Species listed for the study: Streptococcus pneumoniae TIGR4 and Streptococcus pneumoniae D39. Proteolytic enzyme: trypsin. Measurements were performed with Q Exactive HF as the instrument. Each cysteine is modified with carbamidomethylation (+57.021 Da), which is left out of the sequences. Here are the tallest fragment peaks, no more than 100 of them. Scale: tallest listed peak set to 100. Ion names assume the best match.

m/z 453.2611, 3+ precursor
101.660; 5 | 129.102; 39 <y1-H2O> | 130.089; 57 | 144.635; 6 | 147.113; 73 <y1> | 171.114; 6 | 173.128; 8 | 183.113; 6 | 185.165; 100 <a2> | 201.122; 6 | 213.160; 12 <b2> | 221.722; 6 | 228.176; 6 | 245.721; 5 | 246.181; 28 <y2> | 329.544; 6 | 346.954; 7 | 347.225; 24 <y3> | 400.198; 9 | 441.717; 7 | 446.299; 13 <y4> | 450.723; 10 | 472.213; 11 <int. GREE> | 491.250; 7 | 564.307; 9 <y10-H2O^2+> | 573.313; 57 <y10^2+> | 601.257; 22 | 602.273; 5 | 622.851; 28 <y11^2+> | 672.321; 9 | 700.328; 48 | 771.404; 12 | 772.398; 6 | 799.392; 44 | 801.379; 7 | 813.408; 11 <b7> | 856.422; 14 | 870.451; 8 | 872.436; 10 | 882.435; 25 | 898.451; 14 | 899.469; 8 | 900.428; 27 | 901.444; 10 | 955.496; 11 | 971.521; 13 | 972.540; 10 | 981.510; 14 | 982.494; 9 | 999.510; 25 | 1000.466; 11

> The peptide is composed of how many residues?
Its length is 12 residues.

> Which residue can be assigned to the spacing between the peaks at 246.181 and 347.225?
Difference 101.044, in line with threonine (T) (residue mass 101.048).

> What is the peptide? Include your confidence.
LVGREEEVVTVK
Confidence: high, 99%

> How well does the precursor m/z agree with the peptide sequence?
That is an error of +0.1 ppm, since the calculated m/z is 453.2610.

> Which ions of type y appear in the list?
y1, y2, y3, y4, y10 and y11.

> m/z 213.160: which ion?
That's b2 at m/z 213.160, in other words the first 2 residues (LV), charge 1+.